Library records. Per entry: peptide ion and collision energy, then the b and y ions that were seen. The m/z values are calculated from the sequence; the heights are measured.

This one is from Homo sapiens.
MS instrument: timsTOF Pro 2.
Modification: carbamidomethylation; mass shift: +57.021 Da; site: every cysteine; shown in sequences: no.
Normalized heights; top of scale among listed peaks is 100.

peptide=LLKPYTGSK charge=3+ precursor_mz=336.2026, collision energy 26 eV
1. 234.145/31% [y2]
2. 291.166/37% [y3]
3. 326.669/4% [y6^2]
4. 355.270/40% [b3]
5. 392.214/72% [y4]
6. 555.277/40% [y5]
7. 652.330/100% [y6]
8. 773.456/27% [b7]
9. 780.425/32% [y7]

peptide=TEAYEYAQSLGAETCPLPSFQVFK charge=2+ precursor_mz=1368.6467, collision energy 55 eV
1. 294.181/56% [y2]
2. 393.250/50% [y3]
3. 465.198/25% [b4]
4. 521.308/51% [y4]
5. 594.241/27% [b5]
6. 668.377/25% [y5]
7. 757.304/28% [b6]
8. 828.341/35% [b7]
9. 852.461/100% [y7]
10. 956.400/18% [b8]
11. 1043.432/44% [b9]
12. 1062.598/30% [y9]
13. 1156.516/24% [b10]
14. 1213.537/27% [b11]
15. 1222.629/32% [y10]
16. 1284.574/39% [b12]
17. 1523.756/21% [y13]
18. 1580.778/26% [y14]

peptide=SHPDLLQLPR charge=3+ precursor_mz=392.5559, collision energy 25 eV
1. 385.256/81% [y3]
2. 437.178/100% [b4]
3. 513.314/54% [y4]
4. 550.262/90% [b5]
5. 663.346/91% [b6]
6. 791.405/75% [b7]
7. 854.509/78% [y7]

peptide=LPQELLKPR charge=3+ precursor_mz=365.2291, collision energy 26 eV
1. 272.172/73% [y2]
2. 400.267/21% [y3]
3. 468.245/56% [b4]
4. 513.351/100% [y4]
5. 581.329/47% [b5]
6. 626.435/43% [y5]
7. 755.477/61% [y6]
8. 883.536/97% [y7]

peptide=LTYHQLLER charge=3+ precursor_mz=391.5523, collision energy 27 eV
1. 398.227/52% [y6^2]
2. 417.246/8% [y3]
3. 530.283/57% [y8^2]
4. 530.330/37% [y4]
5. 643.320/31% [b5]
6. 658.388/100% [y5]
7. 795.447/29% [y6]

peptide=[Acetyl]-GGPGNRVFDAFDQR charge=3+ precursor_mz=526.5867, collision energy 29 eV
1. 311.135/85% [b4]
2. 499.241/6% [y8^2]
3. 507.244/54% [b10^2]
4. 565.273/30% [y4]
5. 636.310/18% [y5]
6. 638.291/89% [b12^2]
7. 680.347/100% [b7]
8. 827.416/46% [b8]
9. 997.474/71% [y8]
10. 1013.480/15% [b10]

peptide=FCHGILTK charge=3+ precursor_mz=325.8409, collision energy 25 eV
1. 248.160/70% [y2]
2. 361.245/67% [y3]
3. 445.165/77% [b3]
4. 502.187/63% [b4]
5. 531.350/34% [y5]
6. 615.271/46% [b5]
7. 668.409/100% [y6]